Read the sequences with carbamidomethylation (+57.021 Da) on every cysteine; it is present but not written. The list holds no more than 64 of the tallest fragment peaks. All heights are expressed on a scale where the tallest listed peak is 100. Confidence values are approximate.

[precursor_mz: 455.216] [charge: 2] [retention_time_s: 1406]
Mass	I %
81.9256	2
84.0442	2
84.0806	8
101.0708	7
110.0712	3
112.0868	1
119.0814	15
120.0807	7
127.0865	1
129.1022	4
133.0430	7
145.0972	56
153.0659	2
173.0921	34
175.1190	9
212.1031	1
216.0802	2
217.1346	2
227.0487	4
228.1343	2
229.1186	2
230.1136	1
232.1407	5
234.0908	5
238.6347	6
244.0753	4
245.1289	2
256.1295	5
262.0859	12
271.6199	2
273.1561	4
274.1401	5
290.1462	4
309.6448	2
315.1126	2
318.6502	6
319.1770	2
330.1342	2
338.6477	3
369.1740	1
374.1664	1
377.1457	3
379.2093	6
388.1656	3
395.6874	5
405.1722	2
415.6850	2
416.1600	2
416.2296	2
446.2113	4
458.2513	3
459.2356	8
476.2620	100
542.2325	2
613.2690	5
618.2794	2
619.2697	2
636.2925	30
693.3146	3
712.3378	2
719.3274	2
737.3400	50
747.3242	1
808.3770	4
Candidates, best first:
#1 TATCPFGR (99%)
Modified residues: only the fixed ones; Bonds covered: 7 of 7; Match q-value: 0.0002; Observed mass: 908.417 Da
Explained peaks: 476.2620: y4 | 145.0972: a2 | 737.3400: y6 | 173.0921: b2 | 636.2925: y5 | 262.0859: internal TC | 175.1190: y1 | 459.2356: y4-NH3 | 133.0430: Imm-C(cam) | 120.0807: Imm-F | 318.6502: y5++ | 379.2093: y3 | 238.6347: y4++ | 234.0908: internal TC-CO | 395.6874: y7-H2O++ | 274.1401: b3 | 256.1295: b3-H2O | 232.1407: y2 | 808.3770: y7 | 446.2113: prec-H2O++ | 244.0753: internal TC-H2O | 458.2513: y4-H2O | 619.2697: y5-NH3 | 245.1289: internal PF | 217.1346: internal PF-CO | 416.1600: b4-H2O | 719.3274: y6-H2O | 369.1740: y6++ | 112.0868: Imm-R-NH3

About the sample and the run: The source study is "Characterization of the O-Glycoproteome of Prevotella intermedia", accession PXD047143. The sample was obtained from Prevotella intermedia ATCC 25611 = DSM 20706. Sample conditions: strain: ATCC 25611. The enzyme used for digestion was trypsin. For these measurements the instrument was Orbitrap Fusion Lumos and fragmentation was done by HCD.